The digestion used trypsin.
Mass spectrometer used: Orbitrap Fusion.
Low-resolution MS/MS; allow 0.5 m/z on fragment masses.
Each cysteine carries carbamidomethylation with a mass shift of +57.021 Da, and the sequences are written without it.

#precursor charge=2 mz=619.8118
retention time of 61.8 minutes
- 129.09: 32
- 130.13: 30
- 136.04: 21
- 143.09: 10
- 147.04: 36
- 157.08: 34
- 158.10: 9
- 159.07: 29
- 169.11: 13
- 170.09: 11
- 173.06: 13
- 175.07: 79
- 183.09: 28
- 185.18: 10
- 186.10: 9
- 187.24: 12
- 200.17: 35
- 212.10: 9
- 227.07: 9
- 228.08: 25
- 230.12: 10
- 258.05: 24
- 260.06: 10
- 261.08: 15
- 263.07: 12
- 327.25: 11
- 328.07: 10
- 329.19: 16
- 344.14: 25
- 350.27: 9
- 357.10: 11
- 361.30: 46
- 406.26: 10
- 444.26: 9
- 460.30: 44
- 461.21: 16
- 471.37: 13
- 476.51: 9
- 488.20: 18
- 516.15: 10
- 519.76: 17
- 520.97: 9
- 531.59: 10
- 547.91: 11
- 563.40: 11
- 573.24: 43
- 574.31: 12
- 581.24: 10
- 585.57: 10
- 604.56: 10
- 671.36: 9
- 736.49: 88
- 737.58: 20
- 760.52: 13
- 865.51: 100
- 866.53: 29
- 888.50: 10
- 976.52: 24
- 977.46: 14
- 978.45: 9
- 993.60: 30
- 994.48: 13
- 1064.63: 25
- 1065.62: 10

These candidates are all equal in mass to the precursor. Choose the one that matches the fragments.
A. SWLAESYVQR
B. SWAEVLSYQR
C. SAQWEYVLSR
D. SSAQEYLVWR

Option D, SSAQEYLVWR. Number of matched b and y ions: 2 for A, 3 for B, 5 for C and 8 for D.

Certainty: confident
Peak assignments:
* 361.30 = y2
* 460.30 = y3
* 573.24 = y4
* 736.49 = y5
* 865.51 = y6
* 993.60 = y7
* 1064.63 = y8
* 976.52 = y7-17
* 228.08 = b3-18
* 357.10 = b4-17
* 147.04 = a2
* 157.08 = b2-18 or y1-18
* 175.07 = b2 or y1
* 136.04 = imm Y
* 159.07 = imm W
* 461.21 = y3 iso1
* 574.31 = y4 iso1
* 737.58 = y5 iso1
* 866.53 = y6 iso1
* 977.46 = y7-17 iso1
* 994.48 = y7 iso1
* 1065.62 = y8 iso1